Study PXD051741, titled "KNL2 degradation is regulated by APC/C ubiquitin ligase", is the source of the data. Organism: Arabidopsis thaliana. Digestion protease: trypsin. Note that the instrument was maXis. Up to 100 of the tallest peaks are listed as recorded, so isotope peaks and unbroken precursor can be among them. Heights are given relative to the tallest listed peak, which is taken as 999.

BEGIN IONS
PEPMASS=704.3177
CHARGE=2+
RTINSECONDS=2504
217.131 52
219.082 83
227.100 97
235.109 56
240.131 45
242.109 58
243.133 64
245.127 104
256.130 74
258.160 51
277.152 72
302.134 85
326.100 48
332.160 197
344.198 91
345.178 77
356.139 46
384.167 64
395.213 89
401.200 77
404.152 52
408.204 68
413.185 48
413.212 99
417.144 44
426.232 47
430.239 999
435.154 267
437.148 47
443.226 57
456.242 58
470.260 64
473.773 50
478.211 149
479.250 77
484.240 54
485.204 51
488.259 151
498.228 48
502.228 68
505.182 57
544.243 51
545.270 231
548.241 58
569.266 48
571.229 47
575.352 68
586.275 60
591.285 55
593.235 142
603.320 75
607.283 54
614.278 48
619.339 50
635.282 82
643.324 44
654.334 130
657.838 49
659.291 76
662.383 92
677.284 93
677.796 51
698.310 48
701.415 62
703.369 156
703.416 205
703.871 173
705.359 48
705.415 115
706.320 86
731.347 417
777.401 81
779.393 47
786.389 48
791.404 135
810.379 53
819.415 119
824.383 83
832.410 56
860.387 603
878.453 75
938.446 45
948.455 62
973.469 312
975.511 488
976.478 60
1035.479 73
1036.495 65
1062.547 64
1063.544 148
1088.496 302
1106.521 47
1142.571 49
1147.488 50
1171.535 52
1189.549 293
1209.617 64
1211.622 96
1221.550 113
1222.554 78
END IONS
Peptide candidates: {"M[Oxidation]ATDIEWDPTGR": "90%"}
Monoisotopic mass: 1406.6136 Da | Explained intensity: 38% | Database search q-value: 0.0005 | Precursor neutral mass: 1406.621 Da | Order taken from the database: M1-A2, P9-R12
Annotation:
430.239: y4
860.387: y7
731.347: y6
973.469: y8
1088.496: y9
1189.549: y10
435.154: b4
545.270: y5
413.212: y4-NH3
677.284: b6
219.082: b2
256.130: b3-CH4SO
586.275: y10-H2O++
548.241: b5
484.240: b5-CH4SO
1171.535: y10-H2O
544.243: internal DIEW
417.144: b4-H2O
Another precursor seems to contribute: VPFSPTDSSTVLR [z=2] - b3 344.198, y5 575.352, y6 662.383, y8 878.453, y9 975.511, y10 1062.547, y11 1209.617